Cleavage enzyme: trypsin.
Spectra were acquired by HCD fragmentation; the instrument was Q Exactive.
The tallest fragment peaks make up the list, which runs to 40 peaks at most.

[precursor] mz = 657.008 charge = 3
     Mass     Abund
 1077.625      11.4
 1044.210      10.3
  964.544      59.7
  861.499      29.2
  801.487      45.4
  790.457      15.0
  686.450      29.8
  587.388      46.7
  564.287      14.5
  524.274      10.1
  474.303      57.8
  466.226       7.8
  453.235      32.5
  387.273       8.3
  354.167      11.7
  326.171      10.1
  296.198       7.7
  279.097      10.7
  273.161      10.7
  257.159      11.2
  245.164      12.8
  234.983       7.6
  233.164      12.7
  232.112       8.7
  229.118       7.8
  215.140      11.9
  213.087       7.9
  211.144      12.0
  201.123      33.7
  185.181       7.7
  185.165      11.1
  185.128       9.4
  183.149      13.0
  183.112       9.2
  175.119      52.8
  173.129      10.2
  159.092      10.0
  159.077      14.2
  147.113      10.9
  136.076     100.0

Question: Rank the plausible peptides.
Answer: SALTEMC[+57.0215]VLYDVLSIVR
Match confidence: 99%

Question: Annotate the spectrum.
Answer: 136.076 immonium Y; 159.077 b2; 173.129 internal LS-CO; 175.119 y1; 183.112 internal LS-H2O; 185.128 internal AL; 201.123 internal LS; 215.140 internal LT; 257.159 y2-NH3; 279.097 internal YD; 387.273 y3; 474.303 y4; 587.388 y5; 686.450 y6; 801.487 y7; 964.544 y8; 1077.625 y9